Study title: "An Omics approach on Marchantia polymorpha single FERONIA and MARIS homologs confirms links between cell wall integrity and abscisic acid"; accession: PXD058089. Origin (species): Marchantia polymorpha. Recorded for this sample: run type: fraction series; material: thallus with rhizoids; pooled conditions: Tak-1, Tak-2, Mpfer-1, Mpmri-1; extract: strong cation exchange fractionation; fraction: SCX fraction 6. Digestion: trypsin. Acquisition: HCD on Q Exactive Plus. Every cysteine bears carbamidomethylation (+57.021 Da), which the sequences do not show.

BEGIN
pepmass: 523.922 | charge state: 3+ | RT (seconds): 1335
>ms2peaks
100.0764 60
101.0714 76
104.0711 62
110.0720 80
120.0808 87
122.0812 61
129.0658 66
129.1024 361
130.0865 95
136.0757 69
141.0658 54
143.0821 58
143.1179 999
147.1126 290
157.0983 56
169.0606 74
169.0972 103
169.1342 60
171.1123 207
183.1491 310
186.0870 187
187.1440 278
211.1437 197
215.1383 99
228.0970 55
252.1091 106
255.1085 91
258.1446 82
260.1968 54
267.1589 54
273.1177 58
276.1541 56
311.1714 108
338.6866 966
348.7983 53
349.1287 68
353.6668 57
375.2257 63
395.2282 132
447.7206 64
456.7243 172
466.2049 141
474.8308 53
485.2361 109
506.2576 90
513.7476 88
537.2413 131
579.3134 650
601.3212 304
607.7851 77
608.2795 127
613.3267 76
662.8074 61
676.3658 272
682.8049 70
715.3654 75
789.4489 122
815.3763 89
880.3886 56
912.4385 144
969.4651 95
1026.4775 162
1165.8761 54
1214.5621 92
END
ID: AVGQSTGGPDSSEHLK, probability 99%
Modified residues: none | Molecular formula: C64H104N20O26 | Monoisotopic mass: 1568.7431 Da | Backbone bonds with an ion: 9 of 15 | Observed mass: 1568.744 Da | Specificity: one end was not made by the enzyme
Identified fragments:
147.1126 → y1+
260.1968 → y2+
613.3267 → y5+
815.3763 → y7+
912.4385 → y8+
456.7243 → y8++
969.4651 → y9+
485.2361 → y9++
1026.4775 → y10+
513.7476 → y10++
1214.5621 → y12+
607.7851 → y12++
171.1123 → b2+
129.1024 → y1-H2O+
130.0865 → y1-NH3+
447.7206 → y8-H2O++
662.8074 → y13-H2O++
143.1179 → a2+
255.1085 → internal GQS-H2O
273.1177 → internal GQS
101.0714 → Imm-Q
110.0720 → Imm-H